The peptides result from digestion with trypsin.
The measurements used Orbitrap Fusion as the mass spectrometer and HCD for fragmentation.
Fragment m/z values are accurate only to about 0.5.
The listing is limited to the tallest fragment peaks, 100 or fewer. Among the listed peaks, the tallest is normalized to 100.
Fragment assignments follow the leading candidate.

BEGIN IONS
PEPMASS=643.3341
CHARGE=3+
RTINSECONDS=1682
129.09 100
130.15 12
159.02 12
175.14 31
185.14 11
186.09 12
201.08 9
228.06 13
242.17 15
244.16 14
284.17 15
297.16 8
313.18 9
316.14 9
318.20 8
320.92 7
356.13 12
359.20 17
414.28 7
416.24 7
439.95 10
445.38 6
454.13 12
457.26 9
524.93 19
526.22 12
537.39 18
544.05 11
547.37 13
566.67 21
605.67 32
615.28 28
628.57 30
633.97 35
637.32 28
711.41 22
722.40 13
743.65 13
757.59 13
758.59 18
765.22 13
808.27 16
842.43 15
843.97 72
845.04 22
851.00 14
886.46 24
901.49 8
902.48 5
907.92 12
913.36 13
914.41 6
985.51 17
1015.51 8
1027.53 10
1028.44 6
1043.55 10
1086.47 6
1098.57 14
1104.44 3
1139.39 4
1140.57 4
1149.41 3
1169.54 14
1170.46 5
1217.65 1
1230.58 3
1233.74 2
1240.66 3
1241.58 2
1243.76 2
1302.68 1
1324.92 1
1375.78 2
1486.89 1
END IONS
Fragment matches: 416.24 -> y3 +LRK, 320.92 -> y5^2 +SH, 711.41 -> y6 +A, 356.13 -> y6^2, 842.43 -> y7 +M, 913.36 -> y8 +A, 457.26 -> y8^2, 1027.53 -> y9 +N, 1098.57 -> y10 +A, 1169.54 -> y11 +A, 1240.66 -> y12 +A, 808.27 -> y15^2 +EDM, 843.97 -> y16^2 +A, 907.92 -> y17^2 +K, 605.67 -> y17^3, 242.17 -> b2 +LK, 313.18 -> b3 +A, 901.49 -> b9, 1015.51 -> b10 +N, 1086.47 -> b11 +A, 544.05 -> b11^2, 1217.65 -> b12 +M, 129.09 -> y1-H2O, 637.32 -> p-H2O^3, 902.48 -> b9 M+1, 914.41 -> y8 M+1, 1028.44 -> y9 M+1, 1170.46 -> y11 M+1, 1241.58 -> y12 M+1
Plausible peptides:
1) LKAEDMAAANAMASHLRK: 0.99
Mods: none
Monoisotopic mass: 1926.9768 Da
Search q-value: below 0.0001